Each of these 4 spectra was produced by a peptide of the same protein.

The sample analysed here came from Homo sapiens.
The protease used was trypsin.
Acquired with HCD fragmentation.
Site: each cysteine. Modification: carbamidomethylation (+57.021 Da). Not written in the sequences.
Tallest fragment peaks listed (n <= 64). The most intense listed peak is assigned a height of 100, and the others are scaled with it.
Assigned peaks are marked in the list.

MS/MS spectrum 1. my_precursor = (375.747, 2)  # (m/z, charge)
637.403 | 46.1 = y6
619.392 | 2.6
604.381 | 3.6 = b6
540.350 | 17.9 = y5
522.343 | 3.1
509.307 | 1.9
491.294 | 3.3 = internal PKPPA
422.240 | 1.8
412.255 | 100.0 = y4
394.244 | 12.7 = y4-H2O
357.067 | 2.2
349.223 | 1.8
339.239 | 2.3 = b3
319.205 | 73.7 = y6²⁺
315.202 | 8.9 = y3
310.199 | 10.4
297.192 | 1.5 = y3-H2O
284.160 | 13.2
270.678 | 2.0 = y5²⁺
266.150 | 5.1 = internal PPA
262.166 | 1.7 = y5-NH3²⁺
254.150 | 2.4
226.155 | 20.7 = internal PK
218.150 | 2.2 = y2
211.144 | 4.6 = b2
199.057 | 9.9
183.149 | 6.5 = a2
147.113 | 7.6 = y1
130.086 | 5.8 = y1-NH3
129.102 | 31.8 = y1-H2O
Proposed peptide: LPKPPAK
Confidence: 99%

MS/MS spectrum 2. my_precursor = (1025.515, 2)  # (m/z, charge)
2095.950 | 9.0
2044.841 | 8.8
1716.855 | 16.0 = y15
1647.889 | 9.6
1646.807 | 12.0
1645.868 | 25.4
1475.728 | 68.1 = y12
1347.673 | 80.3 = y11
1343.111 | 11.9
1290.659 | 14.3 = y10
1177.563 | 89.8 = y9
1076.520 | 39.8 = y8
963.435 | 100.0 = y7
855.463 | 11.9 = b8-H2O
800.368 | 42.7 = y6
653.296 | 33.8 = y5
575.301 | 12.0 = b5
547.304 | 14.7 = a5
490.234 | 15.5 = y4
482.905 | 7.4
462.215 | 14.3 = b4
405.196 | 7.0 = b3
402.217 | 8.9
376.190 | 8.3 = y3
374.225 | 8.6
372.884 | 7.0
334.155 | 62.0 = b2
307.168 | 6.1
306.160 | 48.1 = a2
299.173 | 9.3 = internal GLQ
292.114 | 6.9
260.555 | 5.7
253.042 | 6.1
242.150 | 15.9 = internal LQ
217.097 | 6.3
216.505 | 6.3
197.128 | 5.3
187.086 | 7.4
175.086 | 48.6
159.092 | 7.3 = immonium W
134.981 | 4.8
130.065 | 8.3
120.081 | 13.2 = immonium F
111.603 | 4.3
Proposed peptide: FWAGLQGLTIYFYNSNR
Confidence: 99%

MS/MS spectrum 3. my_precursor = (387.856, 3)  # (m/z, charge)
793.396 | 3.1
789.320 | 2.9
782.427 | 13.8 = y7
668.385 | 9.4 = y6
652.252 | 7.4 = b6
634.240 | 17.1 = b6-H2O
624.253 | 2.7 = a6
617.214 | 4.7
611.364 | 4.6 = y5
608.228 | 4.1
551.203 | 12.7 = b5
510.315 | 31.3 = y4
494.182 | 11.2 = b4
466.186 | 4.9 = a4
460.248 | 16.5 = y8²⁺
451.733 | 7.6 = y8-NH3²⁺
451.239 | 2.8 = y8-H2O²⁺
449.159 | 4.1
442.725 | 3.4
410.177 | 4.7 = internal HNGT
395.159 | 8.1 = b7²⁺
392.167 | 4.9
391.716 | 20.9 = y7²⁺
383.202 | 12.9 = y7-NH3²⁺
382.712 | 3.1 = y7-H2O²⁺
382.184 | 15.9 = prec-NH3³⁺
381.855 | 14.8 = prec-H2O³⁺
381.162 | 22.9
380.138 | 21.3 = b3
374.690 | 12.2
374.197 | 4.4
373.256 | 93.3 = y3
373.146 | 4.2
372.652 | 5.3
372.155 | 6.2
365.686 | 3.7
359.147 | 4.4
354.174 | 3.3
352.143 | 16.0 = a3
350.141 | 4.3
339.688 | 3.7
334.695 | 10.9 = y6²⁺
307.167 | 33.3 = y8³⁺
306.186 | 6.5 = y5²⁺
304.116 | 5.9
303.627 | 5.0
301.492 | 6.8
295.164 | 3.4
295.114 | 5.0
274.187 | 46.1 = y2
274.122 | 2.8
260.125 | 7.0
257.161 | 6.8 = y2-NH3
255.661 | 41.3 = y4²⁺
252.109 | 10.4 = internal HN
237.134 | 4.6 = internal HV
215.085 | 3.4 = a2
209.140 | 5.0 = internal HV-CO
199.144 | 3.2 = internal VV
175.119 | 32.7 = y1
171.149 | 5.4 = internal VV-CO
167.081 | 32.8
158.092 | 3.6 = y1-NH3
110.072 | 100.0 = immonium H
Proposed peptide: [Gln->pyro-Glu]-QMHNGTHVVR
Confidence: 90%

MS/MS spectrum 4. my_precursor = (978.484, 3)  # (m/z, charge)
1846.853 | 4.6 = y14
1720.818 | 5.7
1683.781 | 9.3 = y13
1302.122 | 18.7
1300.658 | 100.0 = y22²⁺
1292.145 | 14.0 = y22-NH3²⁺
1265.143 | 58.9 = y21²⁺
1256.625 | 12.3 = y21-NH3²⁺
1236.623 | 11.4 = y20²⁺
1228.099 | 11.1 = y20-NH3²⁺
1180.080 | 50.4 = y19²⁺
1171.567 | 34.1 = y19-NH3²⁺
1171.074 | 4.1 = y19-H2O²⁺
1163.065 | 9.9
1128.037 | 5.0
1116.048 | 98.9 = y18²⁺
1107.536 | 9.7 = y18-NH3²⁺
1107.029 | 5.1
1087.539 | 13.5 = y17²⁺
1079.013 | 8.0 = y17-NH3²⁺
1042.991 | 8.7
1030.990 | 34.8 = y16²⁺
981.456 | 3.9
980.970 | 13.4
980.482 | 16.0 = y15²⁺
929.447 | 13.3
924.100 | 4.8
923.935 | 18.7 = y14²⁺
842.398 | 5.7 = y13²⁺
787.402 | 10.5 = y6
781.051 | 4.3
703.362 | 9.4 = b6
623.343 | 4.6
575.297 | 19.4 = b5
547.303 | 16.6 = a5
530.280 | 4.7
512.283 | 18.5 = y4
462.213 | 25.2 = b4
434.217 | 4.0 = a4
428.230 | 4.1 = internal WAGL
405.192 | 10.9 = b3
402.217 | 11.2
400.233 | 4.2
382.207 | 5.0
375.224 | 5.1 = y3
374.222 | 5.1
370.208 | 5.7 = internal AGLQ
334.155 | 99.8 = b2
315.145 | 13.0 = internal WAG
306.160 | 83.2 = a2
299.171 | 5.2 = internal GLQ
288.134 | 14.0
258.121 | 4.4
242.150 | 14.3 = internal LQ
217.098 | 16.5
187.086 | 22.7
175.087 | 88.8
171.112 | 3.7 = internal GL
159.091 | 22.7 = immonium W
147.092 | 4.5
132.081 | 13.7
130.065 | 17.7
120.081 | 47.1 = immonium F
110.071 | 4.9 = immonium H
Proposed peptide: FWAGLQGLTIYFYNSNRDFQHVEK
Confidence: 99%

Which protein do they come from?
Signal-transducing adaptor protein 2 (STAP2, Q9UGK3).

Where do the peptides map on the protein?
FWAGLQGLTIYFYNSNR (39-55), FWAGLQGLTIYFYNSNRDFQHVEK (39-62), QMHNGTHVVR (193-202), LPKPPAK (341-347).

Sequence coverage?
41 out of 403 residues (10%).